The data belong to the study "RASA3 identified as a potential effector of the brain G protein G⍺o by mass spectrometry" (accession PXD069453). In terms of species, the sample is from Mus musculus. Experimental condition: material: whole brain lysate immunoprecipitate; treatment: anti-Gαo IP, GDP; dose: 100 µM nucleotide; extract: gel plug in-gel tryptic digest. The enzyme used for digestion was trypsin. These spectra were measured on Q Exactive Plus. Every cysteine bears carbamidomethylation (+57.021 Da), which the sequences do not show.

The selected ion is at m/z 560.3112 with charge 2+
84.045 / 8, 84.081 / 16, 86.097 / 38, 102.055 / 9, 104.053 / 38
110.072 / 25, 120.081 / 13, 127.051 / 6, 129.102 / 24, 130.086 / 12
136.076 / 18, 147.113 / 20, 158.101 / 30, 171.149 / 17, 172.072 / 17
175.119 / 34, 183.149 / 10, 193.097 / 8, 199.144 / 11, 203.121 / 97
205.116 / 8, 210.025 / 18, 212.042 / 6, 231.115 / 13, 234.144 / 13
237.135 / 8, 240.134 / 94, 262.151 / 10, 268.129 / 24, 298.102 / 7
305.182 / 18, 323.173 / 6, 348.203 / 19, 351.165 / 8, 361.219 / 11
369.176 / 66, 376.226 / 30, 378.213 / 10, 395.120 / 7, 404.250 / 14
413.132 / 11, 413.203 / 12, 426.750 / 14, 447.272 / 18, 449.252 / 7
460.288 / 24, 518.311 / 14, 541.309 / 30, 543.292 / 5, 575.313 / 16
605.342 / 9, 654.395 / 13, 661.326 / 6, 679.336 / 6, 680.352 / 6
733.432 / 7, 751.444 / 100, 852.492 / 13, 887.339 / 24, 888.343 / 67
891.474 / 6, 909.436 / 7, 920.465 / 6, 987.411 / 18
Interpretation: N[Ammonia-loss]GITPLHVASK - 40%
Fragment annotation: 84.081 [imm. K-NH3], 86.097 [imm. L/I], 110.072 [imm. H], 127.051 [a2+], 129.102 [y1-H2O+], 130.086 [y1-NH3+], 147.113 [y1+], 234.144 [y2+], 237.135 [int HV], 240.134 [a3+], 262.151 [y5-H2O++], 268.129 [b3+], 305.182 [y3+], 348.203 [int PLH], 351.165 [b4-H2O+], 369.176 [b4+], 376.226 [y7++], 404.250 [y4+], 426.750 [y8++], 447.272 [int PLHV], 449.252 [int TPLH], 518.311 [int PLHVA], 541.309 [y5+], 605.342 [int PLHVAS], 654.395 [y6+], 733.432 [y7-H2O+], 751.444 [y7+], 852.492 [y8+]